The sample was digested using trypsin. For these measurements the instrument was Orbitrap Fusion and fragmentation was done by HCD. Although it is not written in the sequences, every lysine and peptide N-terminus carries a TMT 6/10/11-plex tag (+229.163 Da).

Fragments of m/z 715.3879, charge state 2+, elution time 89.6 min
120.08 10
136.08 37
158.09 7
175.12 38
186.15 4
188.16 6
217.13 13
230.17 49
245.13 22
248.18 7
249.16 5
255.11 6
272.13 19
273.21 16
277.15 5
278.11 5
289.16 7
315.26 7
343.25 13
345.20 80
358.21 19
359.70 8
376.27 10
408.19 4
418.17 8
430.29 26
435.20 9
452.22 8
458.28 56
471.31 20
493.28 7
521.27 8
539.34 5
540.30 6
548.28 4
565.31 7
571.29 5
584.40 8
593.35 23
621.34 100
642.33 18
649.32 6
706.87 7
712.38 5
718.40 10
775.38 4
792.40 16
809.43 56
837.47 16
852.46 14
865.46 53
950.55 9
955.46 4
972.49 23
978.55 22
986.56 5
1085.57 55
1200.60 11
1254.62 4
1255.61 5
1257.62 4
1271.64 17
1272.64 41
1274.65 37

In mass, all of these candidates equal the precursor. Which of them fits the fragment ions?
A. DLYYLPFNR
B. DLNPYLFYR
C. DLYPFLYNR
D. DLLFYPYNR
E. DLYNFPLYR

C

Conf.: 0.99
Peak annotations: 120.08 imm. F | 136.08 imm. Y | 158.09 y1-NH3 | 175.12 y1 | 217.13 int. PF-CO | 230.17 cleaved tag | 245.13 int. PF | 249.16 int. LY-CO | 272.13 y2-NH3 | 277.15 int. LY | 278.11 int. YN | 289.16 y2 | 345.20 b1 | 358.21 int. PFL | 408.19 int. YPF | 430.29 a2 | 435.20 y3-NH3 | 452.22 y3 | 458.28 b2 | 521.27 int. LYPF | 548.28 y4-NH3 | 565.31 y4 | 593.35 a3 | 621.34 b3 | 706.87 precursor-NH3++ | 712.38 y5 | 718.40 b4 | 792.40 y6-NH3 | 809.43 y6 | 837.47 a5 | 865.46 b5 | 950.55 a6 | 955.46 y7-NH3 | 972.49 y7 | 978.55 b6 | 1085.57 y8